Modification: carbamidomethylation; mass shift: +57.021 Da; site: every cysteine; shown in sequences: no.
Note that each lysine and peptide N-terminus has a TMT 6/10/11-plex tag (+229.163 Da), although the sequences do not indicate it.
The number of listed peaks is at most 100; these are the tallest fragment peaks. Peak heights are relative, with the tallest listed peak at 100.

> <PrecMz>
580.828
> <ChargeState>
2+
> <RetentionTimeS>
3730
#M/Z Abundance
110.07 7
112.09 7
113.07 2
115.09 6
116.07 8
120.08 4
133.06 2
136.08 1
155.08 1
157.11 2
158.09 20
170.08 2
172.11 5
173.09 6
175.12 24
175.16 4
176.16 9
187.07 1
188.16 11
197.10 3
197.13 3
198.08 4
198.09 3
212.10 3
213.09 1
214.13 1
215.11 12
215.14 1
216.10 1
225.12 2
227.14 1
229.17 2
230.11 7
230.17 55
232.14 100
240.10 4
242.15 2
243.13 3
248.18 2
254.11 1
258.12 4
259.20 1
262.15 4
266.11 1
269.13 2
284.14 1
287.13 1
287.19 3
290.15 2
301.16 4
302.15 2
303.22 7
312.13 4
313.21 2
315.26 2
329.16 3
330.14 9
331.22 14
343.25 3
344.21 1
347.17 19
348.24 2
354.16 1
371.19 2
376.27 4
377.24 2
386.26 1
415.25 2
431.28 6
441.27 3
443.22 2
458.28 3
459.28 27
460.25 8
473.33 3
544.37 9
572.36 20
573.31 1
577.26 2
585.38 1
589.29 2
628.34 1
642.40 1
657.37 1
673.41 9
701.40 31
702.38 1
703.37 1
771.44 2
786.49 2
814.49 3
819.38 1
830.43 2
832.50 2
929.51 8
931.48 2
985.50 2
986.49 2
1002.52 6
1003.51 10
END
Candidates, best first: {"TQLEIN(deam)GR": 0.99}
Mods: deamidation on N6; Molecular formula: C46[13C]4H86N13[15N]O17; Bond coverage: 7 of 7; Precursor neutral mass: 1159.641 Da; Residues the ladder does not order: none
Assignments: 175.12 is y1; 232.14 is y2; 347.17 is y3; 460.25 is y4; 589.29 is y5; 702.38 is y6; 830.43 is y7; 331.22 is b1; 459.28 is b2; 572.36 is b3; 701.40 is b4; 814.49 is b5; 929.51 is b6; 157.11 is y1-H2O; 158.09 is y1-NH3; 214.13 is y2-H2O; 215.11 is y2-NH3; 329.16 is y3-H2O; 330.14 is y3-NH3; 443.22 is y4-NH3; 441.27 is b2-H2O; 303.22 is a1; 431.28 is a2; 544.37 is a3; 673.41 is a4; 786.49 is a5; 215.14 is internal LE-CO; 225.12 is internal LE-H2O; 242.15 is internal QL; 243.13 is internal LE; 371.19 is internal QLE; 112.09 is imm R-NH3; 230.17 is intact tag

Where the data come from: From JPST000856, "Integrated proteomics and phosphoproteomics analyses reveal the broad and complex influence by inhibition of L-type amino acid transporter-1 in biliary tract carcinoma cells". The origin of the sample is Homo sapiens. Recorded for this sample: strain: KKU-213; material: biliary tract cancer cells; extract: whole proteome. Digested with trypsin. Which instrument? Q Exactive.